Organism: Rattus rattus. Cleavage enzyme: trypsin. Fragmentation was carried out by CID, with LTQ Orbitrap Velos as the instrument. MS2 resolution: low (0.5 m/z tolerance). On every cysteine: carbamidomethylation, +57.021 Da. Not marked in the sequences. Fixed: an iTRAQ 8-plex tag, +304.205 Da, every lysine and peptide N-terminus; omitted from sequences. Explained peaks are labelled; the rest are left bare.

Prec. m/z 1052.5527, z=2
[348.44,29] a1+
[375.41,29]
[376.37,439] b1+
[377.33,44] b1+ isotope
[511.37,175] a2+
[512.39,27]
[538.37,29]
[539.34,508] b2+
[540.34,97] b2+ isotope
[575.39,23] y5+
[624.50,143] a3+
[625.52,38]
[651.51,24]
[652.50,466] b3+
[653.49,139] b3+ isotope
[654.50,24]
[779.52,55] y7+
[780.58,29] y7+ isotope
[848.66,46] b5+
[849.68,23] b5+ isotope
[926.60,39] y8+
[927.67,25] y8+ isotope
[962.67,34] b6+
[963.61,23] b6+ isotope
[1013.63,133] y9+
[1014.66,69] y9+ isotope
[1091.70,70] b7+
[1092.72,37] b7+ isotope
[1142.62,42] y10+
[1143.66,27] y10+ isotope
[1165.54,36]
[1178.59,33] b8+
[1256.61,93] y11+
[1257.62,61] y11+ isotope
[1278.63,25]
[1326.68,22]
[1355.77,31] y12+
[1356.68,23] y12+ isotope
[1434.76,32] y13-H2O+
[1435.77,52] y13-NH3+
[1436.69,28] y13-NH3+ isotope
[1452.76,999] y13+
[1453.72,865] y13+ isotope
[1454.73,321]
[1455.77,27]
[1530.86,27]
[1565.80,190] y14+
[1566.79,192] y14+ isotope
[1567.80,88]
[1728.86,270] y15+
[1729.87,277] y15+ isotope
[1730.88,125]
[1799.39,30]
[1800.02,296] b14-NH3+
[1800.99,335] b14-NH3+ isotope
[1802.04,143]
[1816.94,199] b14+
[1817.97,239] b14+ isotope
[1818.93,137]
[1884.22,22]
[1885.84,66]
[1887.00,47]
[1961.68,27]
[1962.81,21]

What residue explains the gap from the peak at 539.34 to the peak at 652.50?
The gap comes to 113.16. The residue that fits is leucine or isoleucine (L/I), residue mass 113.08.

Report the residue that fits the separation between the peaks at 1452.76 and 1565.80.
The difference is 113.04, which corresponds to leucine or isoleucine (L/I), residue mass 113.08.

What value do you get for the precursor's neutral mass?
2103.091 Da, calculated as (m/z − 1.00728) × 2.

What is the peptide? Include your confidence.
  AYLPVNESFGFTADLR | confident, 99%

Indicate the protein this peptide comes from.
Elongation factor 2 (Eef2, P05197, Rattus norvegicus), residues 786 to 801 (shared; other genes: 1).

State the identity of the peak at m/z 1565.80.
m/z: 1565.80 | Ion: y14+ | Description: the last 14 residues (LPVNESFGFTADLR), charge 1+

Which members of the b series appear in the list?
b1, b2, b3, b5, b6, b7, b8 and b14.